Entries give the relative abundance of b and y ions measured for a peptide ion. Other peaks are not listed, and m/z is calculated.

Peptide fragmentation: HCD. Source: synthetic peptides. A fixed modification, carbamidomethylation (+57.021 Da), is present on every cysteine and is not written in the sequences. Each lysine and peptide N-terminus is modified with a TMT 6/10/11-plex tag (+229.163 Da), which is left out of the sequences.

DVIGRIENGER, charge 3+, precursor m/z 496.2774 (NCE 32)
MZ 175.119 | rel 440 | assignment y1+; MZ 345.197 | rel 200 | assignment b1+; MZ 359.180 | rel 10 | assignment y6++; MZ 361.183 | rel 110 | assignment y3+; MZ 385.740 | rel 230 | assignment b5++
MZ 437.230 | rel 20 | assignment y7++; MZ 442.282 | rel 20 | assignment b6++; MZ 444.266 | rel 370 | assignment b2+; MZ 465.741 | rel 40 | assignment y8++; MZ 475.226 | rel 270 | assignment y4+
MZ 506.803 | rel 220 | assignment b7++; MZ 522.283 | rel 60 | assignment y9++; MZ 557.350 | rel 240 | assignment b3+; MZ 563.825 | rel 150 | assignment b8++; MZ 571.817 | rel 580 | assignment y10++
MZ 592.335 | rel 270 | assignment b9++; MZ 604.269 | rel 320 | assignment y5+; MZ 614.371 | rel 100 | assignment b4+; MZ 656.857 | rel 1000 | assignment b10++; MZ 717.353 | rel 280 | assignment y6+

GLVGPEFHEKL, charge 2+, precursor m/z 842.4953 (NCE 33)
MZ 287.192 | rel 250 | assignment b1+; MZ 400.276 | rel 840 | assignment b2+; MZ 489.360 | rel 530 | assignment y2+; MZ 499.344 | rel 1000 | assignment b3+; MZ 556.366 | rel 510 | assignment b4+
MZ 593.327 | rel 190 | assignment y8++; MZ 618.402 | rel 350 | assignment y3+; MZ 642.861 | rel 110 | assignment y9++; MZ 699.403 | rel 100 | assignment y10++; MZ 755.461 | rel 410 | assignment y4+
MZ 776.948 | rel 650 | assignment b10++; MZ 782.461 | rel 340 | assignment b6+; MZ 902.530 | rel 300 | assignment y5+; MZ 929.529 | rel 260 | assignment b7+; MZ 1031.572 | rel 70 | assignment y6+
MZ 1066.588 | rel 250 | assignment b8+; MZ 1128.625 | rel 330 | assignment y7+; MZ 1185.646 | rel 790 | assignment y8+; MZ 1195.631 | rel 250 | assignment b9+; MZ 1284.715 | rel 310 | assignment y9+

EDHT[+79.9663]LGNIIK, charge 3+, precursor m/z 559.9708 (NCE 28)
MZ 306.153 | rel 60 | assignment b3++; MZ 376.276 | rel 720 | assignment y1+; MZ 396.660 | rel 290 | assignment b4++; MZ 453.202 | rel 100 | assignment b5++; MZ 474.240 | rel 90 | assignment b2+
MZ 481.713 | rel 160 | assignment b6++; MZ 489.360 | rel 1000 | assignment y2+; MZ 538.734 | rel 540 | assignment b7++; MZ 595.276 | rel 240 | assignment b8++; MZ 602.444 | rel 230 | assignment y3+
MZ 602.836 | rel 50 | assignment y8++; MZ 611.299 | rel 180 | assignment b3+; MZ 716.487 | rel 140 | assignment y4+; MZ 773.508 | rel 280 | assignment y5+; MZ 886.592 | rel 40 | assignment y6+

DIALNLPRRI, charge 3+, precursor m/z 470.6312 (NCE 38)
MZ 271.182 | rel 85 | assignment y4++; MZ 288.203 | rel 64 | assignment y2+; MZ 327.724 | rel 43 | assignment y5++; MZ 345.197 | rel 234 | assignment b1+; MZ 384.746 | rel 43 | assignment y6++
MZ 441.288 | rel 21 | assignment y7++; MZ 458.281 | rel 489 | assignment b2+; MZ 476.806 | rel 340 | assignment y8++; MZ 529.318 | rel 1000 | assignment b3+; MZ 533.348 | rel 298 | assignment y9++
MZ 541.357 | rel 64 | assignment y4+; MZ 561.845 | rel 64 | assignment b8++; MZ 642.402 | rel 340 | assignment b4+; MZ 756.445 | rel 298 | assignment b5+; MZ 768.484 | rel 43 | assignment y6+

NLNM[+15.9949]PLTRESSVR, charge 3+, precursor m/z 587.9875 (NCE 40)
MZ 175.119 | rel 1000 | assignment y1+; MZ 274.187 | rel 80 | assignment y2+; MZ 344.213 | rel 400 | assignment b1+; MZ 361.219 | rel 60 | assignment y3+; MZ 367.201 | rel 110 | assignment y6++
MZ 417.725 | rel 30 | assignment y7++; MZ 448.251 | rel 300 | assignment y4+; MZ 457.297 | rel 450 | assignment b2+; MZ 474.267 | rel 20 | assignment y8++; MZ 522.793 | rel 280 | assignment y9++
MZ 571.340 | rel 820 | assignment b3+; MZ 577.294 | rel 280 | assignment y5+; MZ 596.311 | rel 10 | assignment y10++; MZ 701.372 | rel 30 | assignment b10++; MZ 709.875 | rel 10 | assignment y12++
MZ 718.376 | rel 130 | assignment b4+; MZ 733.395 | rel 20 | assignment y6+; MZ 744.888 | rel 50 | assignment b11++; MZ 794.422 | rel 20 | assignment b12++; MZ 834.443 | rel 20 | assignment y7+
MZ 947.527 | rel 10 | assignment y8+; MZ 1029.560 | rel 30 | assignment b7+; MZ 1044.580 | rel 30 | assignment y9+

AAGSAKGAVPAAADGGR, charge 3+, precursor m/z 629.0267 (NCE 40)
MZ 175.119 | rel 210 | assignment y1+; MZ 232.140 | rel 20 | assignment y2+; MZ 289.162 | rel 1000 | assignment y3+; MZ 301.207 | rel 180 | assignment b1+; MZ 357.680 | rel 10 | assignment y8++
MZ 372.244 | rel 80 | assignment b2+; MZ 404.189 | rel 40 | assignment y4+; MZ 429.266 | rel 50 | assignment b3+; MZ 472.800 | rel 70 | assignment b6++; MZ 475.226 | rel 30 | assignment y5+
MZ 501.311 | rel 170 | assignment b7++; MZ 516.298 | rel 70 | assignment b4+; MZ 536.829 | rel 540 | assignment b8++; MZ 546.263 | rel 50 | assignment y6+; MZ 586.364 | rel 470 | assignment b9++
MZ 587.335 | rel 80 | assignment b5+; MZ 617.300 | rel 50 | assignment y7+; MZ 634.890 | rel 20 | assignment b10++; MZ 649.873 | rel 40 | assignment y12++; MZ 670.409 | rel 120 | assignment b11++
MZ 685.391 | rel 30 | assignment y13++; MZ 705.927 | rel 80 | assignment b12++; MZ 714.353 | rel 430 | assignment y8+; MZ 728.907 | rel 30 | assignment y14++; MZ 741.446 | rel 30 | assignment b13++
MZ 757.418 | rel 60 | assignment y15++; MZ 792.936 | rel 110 | assignment y16++; MZ 798.959 | rel 120 | assignment b14++; MZ 813.421 | rel 70 | assignment y9+; MZ 827.470 | rel 20 | assignment b15++
MZ 855.981 | rel 60 | assignment b16++; MZ 884.458 | rel 40 | assignment y10+; MZ 941.480 | rel 150 | assignment y11+; MZ 1001.614 | rel 20 | assignment b7+; MZ 1072.651 | rel 50 | assignment b8+
MZ 1171.720 | rel 40 | assignment b9+

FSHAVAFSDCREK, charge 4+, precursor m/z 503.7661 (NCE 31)
MZ 301.168 | rel 810 | assignment b3++; MZ 336.687 | rel 580 | assignment b4++; MZ 376.276 | rel 80 | assignment y1+; MZ 386.221 | rel 200 | assignment b5++; MZ 411.229 | rel 760 | assignment y4++
MZ 421.740 | rel 170 | assignment b6++; MZ 464.271 | rel 190 | assignment b2+; MZ 468.742 | rel 20 | assignment y5++; MZ 495.274 | rel 30 | assignment b7++; MZ 505.318 | rel 50 | assignment y2+
MZ 512.258 | rel 100 | assignment y6++; MZ 585.792 | rel 340 | assignment y7++; MZ 596.303 | rel 80 | assignment b9++; MZ 601.330 | rel 180 | assignment b3+; MZ 621.311 | rel 1000 | assignment y8++
MZ 670.845 | rel 610 | assignment y9++; MZ 672.367 | rel 120 | assignment b4+; MZ 706.364 | rel 280 | assignment y10++; MZ 771.435 | rel 20 | assignment b5+; MZ 842.472 | rel 10 | assignment b6+

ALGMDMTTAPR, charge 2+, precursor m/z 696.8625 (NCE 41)
MZ 175.119 | rel 230 | assignment y1+; MZ 272.172 | rel 310 | assignment y2+; MZ 301.207 | rel 520 | assignment b1+; MZ 343.209 | rel 110 | assignment y3+; MZ 414.291 | rel 210 | assignment b2+
MZ 444.257 | rel 70 | assignment y4+; MZ 471.313 | rel 270 | assignment b3+; MZ 545.304 | rel 30 | assignment y5+; MZ 602.353 | rel 170 | assignment b4+; MZ 676.345 | rel 500 | assignment y6+
MZ 717.380 | rel 1000 | assignment b5+; MZ 791.372 | rel 50 | assignment y7+; MZ 848.421 | rel 190 | assignment b6+; MZ 922.412 | rel 30 | assignment y8+; MZ 949.468 | rel 120 | assignment b7+
MZ 979.434 | rel 130 | assignment y9+; MZ 1050.516 | rel 40 | assignment b8+; MZ 1092.518 | rel 90 | assignment y10+; MZ 1121.553 | rel 20 | assignment b9+

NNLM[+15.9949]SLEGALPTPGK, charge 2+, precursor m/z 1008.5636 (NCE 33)
MZ 344.213 | rel 100 | assignment b1+; MZ 376.276 | rel 230 | assignment y1+; MZ 433.297 | rel 20 | assignment y2+; MZ 458.256 | rel 150 | assignment b2+; MZ 530.350 | rel 1000 | assignment y3+
MZ 571.340 | rel 190 | assignment b3+; MZ 631.398 | rel 70 | assignment y4+; MZ 718.376 | rel 80 | assignment b4+; MZ 728.450 | rel 870 | assignment y5+; MZ 805.408 | rel 50 | assignment b5+
MZ 841.534 | rel 170 | assignment y6+; MZ 912.572 | rel 50 | assignment y7+; MZ 918.492 | rel 60 | assignment b6+; MZ 969.593 | rel 180 | assignment y8+; MZ 1047.534 | rel 80 | assignment b7+
MZ 1098.636 | rel 90 | assignment y9+; MZ 1104.556 | rel 40 | assignment b8+; MZ 1175.593 | rel 110 | assignment b9+; MZ 1211.720 | rel 30 | assignment y10+; MZ 1288.677 | rel 120 | assignment b10+
MZ 1298.752 | rel 30 | assignment y11+; MZ 1486.777 | rel 30 | assignment b12+

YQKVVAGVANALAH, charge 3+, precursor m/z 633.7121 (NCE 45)
MZ 156.077 | rel 1000 | assignment y1+; MZ 227.114 | rel 240 | assignment y2+; MZ 340.198 | rel 20 | assignment y3+; MZ 393.234 | rel 60 | assignment b1+; MZ 439.779 | rel 130 | assignment b3++
MZ 489.313 | rel 200 | assignment b4++; MZ 521.292 | rel 40 | assignment b2+; MZ 538.847 | rel 230 | assignment b5++; MZ 574.366 | rel 190 | assignment b6++; MZ 602.876 | rel 580 | assignment b7++
MZ 652.411 | rel 250 | assignment b8++; MZ 687.929 | rel 170 | assignment b9++; MZ 744.951 | rel 150 | assignment b10++; MZ 780.469 | rel 20 | assignment b11++; MZ 878.550 | rel 20 | assignment b3+
MZ 977.618 | rel 20 | assignment b4+; MZ 1076.687 | rel 20 | assignment b5+; MZ 1147.724 | rel 20 | assignment b6+; MZ 1204.745 | rel 20 | assignment b7+

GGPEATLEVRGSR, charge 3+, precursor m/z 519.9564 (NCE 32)
MZ 287.675 | rel 1000 | assignment y5++; MZ 494.780 | rel 500 | assignment y9++; MZ 570.308 | rel 500 | assignment b4+; MZ 641.346 | rel 250 | assignment b5+; MZ 742.393 | rel 250 | assignment b6+